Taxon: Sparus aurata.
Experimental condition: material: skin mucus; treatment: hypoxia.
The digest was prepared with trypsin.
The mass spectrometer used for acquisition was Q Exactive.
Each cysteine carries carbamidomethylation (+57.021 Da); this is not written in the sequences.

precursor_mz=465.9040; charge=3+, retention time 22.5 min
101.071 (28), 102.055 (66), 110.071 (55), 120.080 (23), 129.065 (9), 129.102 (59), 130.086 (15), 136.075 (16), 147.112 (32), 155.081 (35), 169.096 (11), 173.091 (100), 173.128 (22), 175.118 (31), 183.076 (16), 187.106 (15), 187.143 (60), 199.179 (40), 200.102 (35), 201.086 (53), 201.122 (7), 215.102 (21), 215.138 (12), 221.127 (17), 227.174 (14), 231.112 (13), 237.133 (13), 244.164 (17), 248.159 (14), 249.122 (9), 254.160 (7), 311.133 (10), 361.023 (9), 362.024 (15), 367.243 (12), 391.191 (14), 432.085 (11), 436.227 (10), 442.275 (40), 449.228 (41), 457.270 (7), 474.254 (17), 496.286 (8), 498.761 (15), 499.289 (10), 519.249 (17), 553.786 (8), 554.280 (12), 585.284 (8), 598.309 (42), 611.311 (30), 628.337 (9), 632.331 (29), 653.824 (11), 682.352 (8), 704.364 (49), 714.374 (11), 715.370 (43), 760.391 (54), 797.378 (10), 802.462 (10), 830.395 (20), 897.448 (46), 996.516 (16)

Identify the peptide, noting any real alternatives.
1) AEAQVHQLQSER (confident, 99%)

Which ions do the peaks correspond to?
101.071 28 Imm-Q
102.055 66 Imm-E
110.071 55 Imm-H
120.080 23 ?
129.065 9 ?
129.102 59 ?
130.086 15 ?
136.075 16 ?
147.112 32 ?
155.081 35 ?
169.096 11 ?
173.091 100 a2
173.128 22 ?
175.118 31 y1
183.076 16 b2-H2O
187.106 15 ?
187.143 60 ?
199.179 40 ?
200.102 35 ?
201.086 53 b2
201.122 7 ?
215.102 21 ?
215.138 12 ?
221.127 17 ?
227.174 14 ?
231.112 13 ?
237.133 13 ?
244.164 17 ?
248.159 14 ?
249.122 9 ?
254.160 7 ?
311.133 10 ?
361.023 9 ?
362.024 15 ?
367.243 12 ?
391.191 14 y3
432.085 11 ?
436.227 10 internal-AQVH
442.275 40 ?
449.228 41 y7++
457.270 7 ?
474.254 17 ?
496.286 8 ?
498.761 15 y8++
499.289 10 ?
519.249 17 y4
553.786 8 y9-H2O++
554.280 12 y9-NH3++
585.284 8 ?
598.309 42 y10++
611.311 30 ?
628.337 9 ?
632.331 29 y5
653.824 11 y11-H2O++
682.352 8 ?
704.364 49 ?
714.374 11 ?
715.370 43 ?
760.391 54 y6
797.378 10 ?
802.462 10 ?
830.395 20 ?
897.448 46 y7
996.516 16 y8

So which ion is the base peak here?
Identity of m/z 173.091: a2 - the first 2 residues (AE), charge 1+, minus CO.

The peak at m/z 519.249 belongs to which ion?
The ion at m/z 519.249 is y4, corresponding to the last 4 residues (QSER), charge 1+.

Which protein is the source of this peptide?
Uveal autoantigen with coiled-coil domains and ankyrin repeats (UACA, A0A671TN14), residues 774 to 785.